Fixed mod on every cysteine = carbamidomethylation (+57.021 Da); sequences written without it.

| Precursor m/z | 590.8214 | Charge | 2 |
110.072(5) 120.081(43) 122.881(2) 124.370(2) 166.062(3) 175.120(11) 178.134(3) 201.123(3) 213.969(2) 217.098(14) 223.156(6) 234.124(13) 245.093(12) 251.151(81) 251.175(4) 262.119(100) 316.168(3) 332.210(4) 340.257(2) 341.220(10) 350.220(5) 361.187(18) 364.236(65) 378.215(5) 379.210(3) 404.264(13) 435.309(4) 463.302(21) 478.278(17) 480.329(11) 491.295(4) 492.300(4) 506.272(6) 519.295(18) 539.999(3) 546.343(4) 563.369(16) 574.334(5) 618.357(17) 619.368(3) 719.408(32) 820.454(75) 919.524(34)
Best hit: FNVTTVDTKR
Probability correct: 0.99
Elemental formula: C51H85N15O17; Calculated mass: 1179.6248 Da; Intensity explained: 55%; Bond coverage: 7 of 9; Protein: Chloride intracellular channel protein 1 (CLIC1, O00299); Species: Homo sapiens; Measured neutral mass: 1179.628 Da
Marked peaks: y1 175.120, y3 404.264, y4 519.295, y5 618.357, y6 719.408, y7 820.454, y8 919.524, b2 262.119, b3 361.187, b2-NH3 245.093, a2 234.124, internal VT 201.123, Imm-F 120.081

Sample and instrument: The specimen is from Homo sapiens. The experiment used HCD for fragmentation.